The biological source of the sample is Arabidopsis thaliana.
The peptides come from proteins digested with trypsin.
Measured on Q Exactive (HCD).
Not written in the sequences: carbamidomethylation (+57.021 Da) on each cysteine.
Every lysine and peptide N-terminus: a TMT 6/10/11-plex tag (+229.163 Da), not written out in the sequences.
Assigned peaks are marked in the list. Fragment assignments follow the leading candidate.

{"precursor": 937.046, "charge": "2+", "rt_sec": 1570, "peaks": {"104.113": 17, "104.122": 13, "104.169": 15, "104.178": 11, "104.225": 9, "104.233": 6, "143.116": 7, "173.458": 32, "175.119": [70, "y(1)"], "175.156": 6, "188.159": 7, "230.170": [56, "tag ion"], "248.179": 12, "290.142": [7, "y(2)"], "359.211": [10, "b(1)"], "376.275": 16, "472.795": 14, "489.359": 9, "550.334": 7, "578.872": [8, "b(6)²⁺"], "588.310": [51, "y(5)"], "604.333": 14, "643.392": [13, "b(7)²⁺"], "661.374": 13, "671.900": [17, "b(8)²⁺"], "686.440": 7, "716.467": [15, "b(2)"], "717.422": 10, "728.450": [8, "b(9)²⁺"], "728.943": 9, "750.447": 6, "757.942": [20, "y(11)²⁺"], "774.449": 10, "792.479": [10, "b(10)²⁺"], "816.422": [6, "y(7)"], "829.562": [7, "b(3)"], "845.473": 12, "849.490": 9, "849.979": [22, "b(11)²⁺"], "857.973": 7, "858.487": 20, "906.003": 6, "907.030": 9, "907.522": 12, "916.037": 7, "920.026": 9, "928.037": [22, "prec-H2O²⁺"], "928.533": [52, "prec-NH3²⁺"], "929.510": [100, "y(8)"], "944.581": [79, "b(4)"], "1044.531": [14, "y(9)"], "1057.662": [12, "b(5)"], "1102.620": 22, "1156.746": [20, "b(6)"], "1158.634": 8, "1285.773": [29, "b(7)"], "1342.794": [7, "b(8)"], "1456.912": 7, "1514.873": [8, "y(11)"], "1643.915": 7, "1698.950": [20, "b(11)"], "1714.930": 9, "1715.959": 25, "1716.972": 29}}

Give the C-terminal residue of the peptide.
Arginine, i.e. R.

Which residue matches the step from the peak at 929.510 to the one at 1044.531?
The match is aspartate (D): gap 115.021, residue mass 115.027.

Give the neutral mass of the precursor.
Evaluating 2 × (m/z − 1.00728) gives 1872.077 Da.

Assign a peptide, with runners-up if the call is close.
EKLDLVEGLQDR, probability 0.99